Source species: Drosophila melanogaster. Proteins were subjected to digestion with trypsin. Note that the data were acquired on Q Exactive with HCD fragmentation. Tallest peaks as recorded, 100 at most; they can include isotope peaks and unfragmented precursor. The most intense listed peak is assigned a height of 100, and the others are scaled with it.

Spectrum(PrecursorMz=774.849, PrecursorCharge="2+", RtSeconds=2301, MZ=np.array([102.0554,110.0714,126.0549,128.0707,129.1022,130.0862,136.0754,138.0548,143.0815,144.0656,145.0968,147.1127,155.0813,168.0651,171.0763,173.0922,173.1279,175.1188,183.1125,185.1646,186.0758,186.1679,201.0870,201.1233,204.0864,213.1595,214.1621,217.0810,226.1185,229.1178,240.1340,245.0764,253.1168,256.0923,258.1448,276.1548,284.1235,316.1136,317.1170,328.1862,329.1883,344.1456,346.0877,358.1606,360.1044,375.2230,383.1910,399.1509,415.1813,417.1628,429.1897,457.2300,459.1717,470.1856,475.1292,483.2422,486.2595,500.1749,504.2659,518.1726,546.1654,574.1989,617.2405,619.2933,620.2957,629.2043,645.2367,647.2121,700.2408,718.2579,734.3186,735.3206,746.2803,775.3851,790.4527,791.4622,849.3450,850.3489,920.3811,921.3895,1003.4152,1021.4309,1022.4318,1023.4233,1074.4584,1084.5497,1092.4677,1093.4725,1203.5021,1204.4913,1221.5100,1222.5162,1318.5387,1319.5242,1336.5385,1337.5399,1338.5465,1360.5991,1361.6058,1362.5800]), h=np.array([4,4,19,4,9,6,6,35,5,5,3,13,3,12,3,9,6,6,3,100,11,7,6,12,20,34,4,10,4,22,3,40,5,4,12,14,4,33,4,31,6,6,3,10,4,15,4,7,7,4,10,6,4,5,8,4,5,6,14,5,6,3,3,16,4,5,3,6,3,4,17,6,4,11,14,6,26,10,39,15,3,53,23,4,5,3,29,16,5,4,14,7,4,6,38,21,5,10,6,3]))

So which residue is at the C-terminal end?
K = lysine.

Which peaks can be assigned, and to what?
102.0554 Imm-E
129.1022 y1-H2O
130.0862 y1-NH3
145.0968 internal AT-CO
147.1127 y1
155.0813 internal AT-H2O
173.0922 internal AT
185.1646 a2
186.1679 a2 M+1
201.0870 internal EA
201.1233 internal LD-CO
213.1595 b2
214.1621 b2 M+1
217.0810 internal DE-CO
229.1178 internal LD
245.0764 internal DE
258.1448 y2-H2O
276.1548 y2
316.1136 internal DEA
317.1170 internal DEA M+1
328.1862 b3
329.1883 b3 M+1
344.1456 internal DEV
346.0877 internal DDD
358.1606 internal LDE
360.1044 internal DDE
375.2230 y3
417.1628 internal DEAT
457.2300 b4
459.1717 internal DDEV
475.1292 internal DDDE
486.2595 y4-H2O
504.2659 y4
619.2933 y5
620.2957 y5 M+1
734.3186 y6
735.3206 y6 M+1
849.3450 y7
850.3489 y7 M+1
920.3811 y8
921.3895 y8 M+1
1003.4152 y9-H2O
1021.4309 y9
1022.4318 y9 M+1
1074.4584 y10-H2O
1092.4677 y10
1093.4725 y10 M+1
1203.5021 y11-H2O
1221.5100 y11
1222.5162 y11 M+1
1336.5385 y12
1337.5399 y12 M+1
1338.5465 y12 M+2

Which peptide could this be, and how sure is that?
VLDEATADDDEVEK
Reliability: 99%
Lower-ranked matches: none close

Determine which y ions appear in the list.
y1, y2, y3, y4, y5, y6, y7, y8, y9, y10, y11 and y12.

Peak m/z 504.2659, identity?
m/z 504.2659 is y4: the last 4 residues (EVEK), charge 1+.

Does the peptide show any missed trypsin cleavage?
The peptide contains none.

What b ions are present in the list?
b2, b3 and b4.